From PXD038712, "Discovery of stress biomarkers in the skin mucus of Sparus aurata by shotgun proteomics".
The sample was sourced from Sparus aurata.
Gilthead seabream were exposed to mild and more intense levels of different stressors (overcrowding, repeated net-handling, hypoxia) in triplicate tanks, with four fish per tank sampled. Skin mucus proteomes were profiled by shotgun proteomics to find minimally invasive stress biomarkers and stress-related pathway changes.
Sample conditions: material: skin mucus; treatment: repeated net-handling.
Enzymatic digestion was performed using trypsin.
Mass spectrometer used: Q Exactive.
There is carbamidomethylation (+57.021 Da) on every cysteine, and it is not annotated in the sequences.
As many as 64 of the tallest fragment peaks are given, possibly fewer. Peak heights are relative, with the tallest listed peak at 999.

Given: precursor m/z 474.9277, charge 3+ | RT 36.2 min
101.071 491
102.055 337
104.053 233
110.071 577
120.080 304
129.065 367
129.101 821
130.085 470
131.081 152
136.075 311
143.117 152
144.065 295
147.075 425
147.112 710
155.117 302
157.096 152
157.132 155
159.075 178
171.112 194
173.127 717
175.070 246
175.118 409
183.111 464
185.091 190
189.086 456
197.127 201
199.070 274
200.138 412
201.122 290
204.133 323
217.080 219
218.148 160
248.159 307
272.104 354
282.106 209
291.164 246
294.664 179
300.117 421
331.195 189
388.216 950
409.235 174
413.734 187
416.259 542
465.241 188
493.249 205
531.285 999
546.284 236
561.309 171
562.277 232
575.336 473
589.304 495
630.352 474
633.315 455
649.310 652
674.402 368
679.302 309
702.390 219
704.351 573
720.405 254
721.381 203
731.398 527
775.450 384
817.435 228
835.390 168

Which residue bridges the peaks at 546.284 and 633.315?
They sit 87.031 apart, and that matches serine (S) (residue mass 87.032).

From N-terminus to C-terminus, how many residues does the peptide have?
14 amino acid residues.

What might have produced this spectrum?
QVQHILASASPSGK (prob. 99%)

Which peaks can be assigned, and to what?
[(101.071, "a1"), (110.071, "imm(H)"), (129.101, "y1-H2O"), (130.085, "y1-NH3"), (147.112, "y1"), (200.138, "a2"), (204.133, "y2"), (291.164, "y3"), (294.664, "b5-H2O(2+)"), (388.216, "y4"), (493.249, "b4"), (546.284, "y6"), (589.304, "b5-NH3"), (633.315, "y7"), (702.390, "b6-NH3"), (704.351, "y8"), (817.435, "y9")]

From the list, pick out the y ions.
y1, y2, y3, y4, y6, y7, y8 and y9.

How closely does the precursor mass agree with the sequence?
Calc. m/z 474.9282, error -1.0 ppm.

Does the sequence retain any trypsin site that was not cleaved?
No missed cleavages.

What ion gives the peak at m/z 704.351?
The ion at m/z 704.351 is y8, corresponding to the last 8 residues (ASASPSGK), charge 1+.